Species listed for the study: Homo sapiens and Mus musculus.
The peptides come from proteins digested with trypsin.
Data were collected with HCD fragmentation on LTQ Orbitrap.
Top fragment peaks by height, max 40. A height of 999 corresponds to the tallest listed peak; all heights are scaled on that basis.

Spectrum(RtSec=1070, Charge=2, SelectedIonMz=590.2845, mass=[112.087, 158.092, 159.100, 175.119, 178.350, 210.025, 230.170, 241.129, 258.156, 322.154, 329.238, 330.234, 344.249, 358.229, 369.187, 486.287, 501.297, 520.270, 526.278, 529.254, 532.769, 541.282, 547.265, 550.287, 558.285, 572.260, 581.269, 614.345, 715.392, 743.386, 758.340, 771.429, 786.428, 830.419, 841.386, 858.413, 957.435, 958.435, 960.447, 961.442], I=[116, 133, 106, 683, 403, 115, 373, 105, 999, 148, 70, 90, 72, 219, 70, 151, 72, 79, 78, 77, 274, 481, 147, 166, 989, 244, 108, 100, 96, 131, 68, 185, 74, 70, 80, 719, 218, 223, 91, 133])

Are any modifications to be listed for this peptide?
Yes. To be listed: a TMT 6/10/11-plex tag on the N-terminus and oxidation on M6.

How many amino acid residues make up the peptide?
It contains 7 residues.

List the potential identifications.
#1 (+229.16)-QQQEDM(+15.99)R	0.99

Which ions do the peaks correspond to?
imm(R-NH3) = 112.087; y1-NH3 = 158.092; y1 = 175.119; cleaved tag = 230.170; y2-CH4SO = 258.156; y2 = 322.154; a1 = 330.234; b1 = 358.229; b2 = 486.287; p-CH4SO(2+) = 558.285; b3 = 614.345; a4 = 715.392; b4 = 743.386; y6-CH4SO = 758.340; a5 = 830.419; b5-NH3 = 841.386; b5 = 858.413

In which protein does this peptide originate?
Protein PALS1 (PALS1, Q8N3R9, Homo sapiens), residues 61 to 67 (other genes whose proteins hold it: 1).

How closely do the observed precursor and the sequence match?
The error is -0.7 ppm relative to the theoretical m/z of 590.2849.

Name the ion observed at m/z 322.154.
m/z: 322.154 | Ion: y2 | Description: the last 2 residues (MR), charge 1+